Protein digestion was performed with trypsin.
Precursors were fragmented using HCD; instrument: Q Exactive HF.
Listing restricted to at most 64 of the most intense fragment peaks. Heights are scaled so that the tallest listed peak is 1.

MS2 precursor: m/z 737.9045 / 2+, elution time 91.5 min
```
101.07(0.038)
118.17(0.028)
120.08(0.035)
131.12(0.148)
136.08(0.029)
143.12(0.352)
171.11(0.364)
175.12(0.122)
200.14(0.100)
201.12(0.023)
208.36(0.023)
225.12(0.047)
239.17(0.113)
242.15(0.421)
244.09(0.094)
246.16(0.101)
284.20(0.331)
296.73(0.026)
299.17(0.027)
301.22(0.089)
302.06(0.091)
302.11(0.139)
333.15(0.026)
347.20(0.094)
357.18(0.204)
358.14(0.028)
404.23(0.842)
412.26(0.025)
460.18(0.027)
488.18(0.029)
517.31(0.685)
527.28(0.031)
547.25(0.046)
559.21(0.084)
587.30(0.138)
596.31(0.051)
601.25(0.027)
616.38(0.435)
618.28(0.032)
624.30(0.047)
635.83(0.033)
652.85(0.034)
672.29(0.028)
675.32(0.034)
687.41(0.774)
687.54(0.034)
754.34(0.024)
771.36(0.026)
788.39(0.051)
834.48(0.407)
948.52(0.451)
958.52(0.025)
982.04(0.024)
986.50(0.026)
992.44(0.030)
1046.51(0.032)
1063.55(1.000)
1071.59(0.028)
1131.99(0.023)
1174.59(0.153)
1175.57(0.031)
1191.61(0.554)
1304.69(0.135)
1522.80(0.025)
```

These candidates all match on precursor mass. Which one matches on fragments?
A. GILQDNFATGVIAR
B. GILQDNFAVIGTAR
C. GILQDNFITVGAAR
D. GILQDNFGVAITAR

B = GILQDNFAVIGTAR. b and y ions matched: 16 for A, 20 for B, 15 for C and 16 for D.

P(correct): 0.99
Annotation: 101.07 imm. Q; 120.08 imm. F; 143.12 a2; 171.11 b2; 175.12 y1; 242.15 LQ internal; 244.09 QD internal; 246.16 y2; 284.20 b3; 333.15 NFA internal; 347.20 y3; 357.18 LQD internal; 358.14 QDN internal; 404.23 y4; 412.26 b4; 517.31 y5; 527.28 b5; 587.30 y11-H2O++; 596.31 y11++; 616.38 y6; 624.30 b6-NH3; 652.85 y12++; 687.41 y7; 771.36 b7-NH3; 788.39 b7; 834.48 y8; 948.52 y9; 1046.51 y10-NH3; 1063.55 y10; 1071.59 b10; 1174.59 y11-NH3; 1191.61 y11; 1304.69 y12